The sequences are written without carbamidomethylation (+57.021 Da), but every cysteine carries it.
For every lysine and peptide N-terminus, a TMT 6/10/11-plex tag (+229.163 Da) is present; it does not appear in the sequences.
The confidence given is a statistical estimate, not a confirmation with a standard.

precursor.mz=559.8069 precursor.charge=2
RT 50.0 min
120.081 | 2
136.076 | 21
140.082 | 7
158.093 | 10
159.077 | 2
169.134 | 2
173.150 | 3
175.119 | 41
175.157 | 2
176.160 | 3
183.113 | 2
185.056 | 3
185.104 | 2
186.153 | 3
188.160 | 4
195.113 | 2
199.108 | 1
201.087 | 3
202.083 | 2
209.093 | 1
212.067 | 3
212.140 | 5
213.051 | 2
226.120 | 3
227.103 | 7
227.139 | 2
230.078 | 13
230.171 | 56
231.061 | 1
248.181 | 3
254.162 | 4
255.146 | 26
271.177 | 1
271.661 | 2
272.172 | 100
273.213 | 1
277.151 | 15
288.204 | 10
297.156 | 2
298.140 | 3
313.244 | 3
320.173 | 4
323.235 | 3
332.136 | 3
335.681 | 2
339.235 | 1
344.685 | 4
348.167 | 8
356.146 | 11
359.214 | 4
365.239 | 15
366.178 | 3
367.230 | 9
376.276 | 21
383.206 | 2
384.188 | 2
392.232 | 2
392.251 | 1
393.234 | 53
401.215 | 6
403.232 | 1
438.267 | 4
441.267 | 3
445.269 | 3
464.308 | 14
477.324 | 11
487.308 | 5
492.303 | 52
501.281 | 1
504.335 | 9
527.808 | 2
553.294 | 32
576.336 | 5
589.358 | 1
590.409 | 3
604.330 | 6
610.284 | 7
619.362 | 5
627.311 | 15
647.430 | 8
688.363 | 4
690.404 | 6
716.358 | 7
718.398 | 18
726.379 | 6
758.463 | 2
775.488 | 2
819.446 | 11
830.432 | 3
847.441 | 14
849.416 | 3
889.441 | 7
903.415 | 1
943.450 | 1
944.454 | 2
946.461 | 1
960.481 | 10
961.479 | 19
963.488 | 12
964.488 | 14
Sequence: YVPEEPR
Estimated probability: 99%
Alternatives: none close
Elemental formula: C48[13C]4H80N11[15N]O15 | Cleavages seen: 6 of 6 | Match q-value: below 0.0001 | Source protein: Apical junction component 1 homolog (Ajm1, A2AJA9) | Taxon: Mus musculus
Fragment annotation: 175.119 -> y(1) | 272.172 -> y(2) | 401.215 -> y(3) | 627.311 -> y(5) | 726.379 -> y(6) | 393.234 -> b(1) | 492.303 -> b(2) | 589.358 -> b(3) | 718.398 -> b(4) | 847.441 -> b(5) | 158.093 -> y(1)-NH3 | 254.162 -> y(2)-H2O | 255.146 -> y(2)-NH3 | 383.206 -> y(3)-H2O | 384.188 -> y(3)-NH3 | 610.284 -> y(5)-NH3 | 365.239 -> a(1) | 464.308 -> a(2) | 690.404 -> a(4) | 819.446 -> a(5) | 199.108 -> internal PE-CO | 209.093 -> internal PE-H2O | 227.103 -> internal PE | 356.146 -> internal PEE | 136.076 -> immonium Y | 230.171 -> tag ion

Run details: The sample was prepared from Mus musculus. Recorded for this sample: material: spinal cord, Triton X-100 insoluble fraction; extract: 0.5% Triton X-100 insoluble fraction. Protease used: trypsin. Instrument used: Orbitrap Fusion Lumos.